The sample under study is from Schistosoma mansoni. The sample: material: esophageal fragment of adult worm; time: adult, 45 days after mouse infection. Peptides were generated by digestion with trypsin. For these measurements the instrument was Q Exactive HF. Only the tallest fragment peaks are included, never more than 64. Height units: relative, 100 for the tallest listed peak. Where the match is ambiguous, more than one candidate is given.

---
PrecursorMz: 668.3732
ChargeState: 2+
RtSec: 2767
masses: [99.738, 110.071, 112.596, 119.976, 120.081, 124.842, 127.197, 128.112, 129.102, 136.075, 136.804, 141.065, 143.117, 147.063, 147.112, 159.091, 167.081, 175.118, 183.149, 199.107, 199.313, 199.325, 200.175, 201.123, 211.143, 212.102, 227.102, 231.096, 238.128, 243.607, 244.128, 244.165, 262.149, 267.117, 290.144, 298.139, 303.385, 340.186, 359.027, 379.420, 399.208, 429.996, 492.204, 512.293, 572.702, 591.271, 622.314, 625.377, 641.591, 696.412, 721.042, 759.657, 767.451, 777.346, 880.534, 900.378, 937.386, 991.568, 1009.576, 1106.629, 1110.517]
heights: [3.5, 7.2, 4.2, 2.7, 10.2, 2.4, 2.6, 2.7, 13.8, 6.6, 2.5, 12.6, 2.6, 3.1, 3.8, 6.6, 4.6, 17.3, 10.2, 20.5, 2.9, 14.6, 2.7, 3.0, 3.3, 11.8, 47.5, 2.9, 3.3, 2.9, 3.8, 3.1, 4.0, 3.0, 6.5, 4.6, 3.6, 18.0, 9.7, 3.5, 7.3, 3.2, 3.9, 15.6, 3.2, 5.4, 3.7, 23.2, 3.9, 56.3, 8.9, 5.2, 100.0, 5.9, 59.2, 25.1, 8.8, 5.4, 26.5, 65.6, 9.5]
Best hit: GTAPEIAAIIHSR, 0.99
Molecular formula: C58H98N18O18
Monoisotopic mass: 1334.7306 Da
Mass error: +0.9 ppm
Cleavages seen: 10 of 12
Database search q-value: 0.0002
Stretches of unproven order: G1-A3
Fragment assignments: 110.071 -> immonium H; 141.065 -> b2-18; 175.118 -> y1; 199.107 -> internal PE-28; 212.102 -> b3-18; 227.102 -> internal PE; 262.149 -> y2; 298.139 -> internal APE; 340.186 -> internal PEI; 399.208 -> y3; 512.293 -> y4; 622.314 -> b7-18; 625.377 -> y5; 696.412 -> y6; 767.451 -> y7; 880.534 -> y8; 991.568 -> y9-18; 1009.576 -> y9; 1106.629 -> y10
Apparently also in the isolation window: AAHPMSNSTGLC[Carbamidomethyl]WVSDDR, charge 3, m/z 668.63; its peaks: 290.144 -> y2; 492.204 -> y4; 591.271 -> y5; 777.346 -> y6; 937.386 -> y7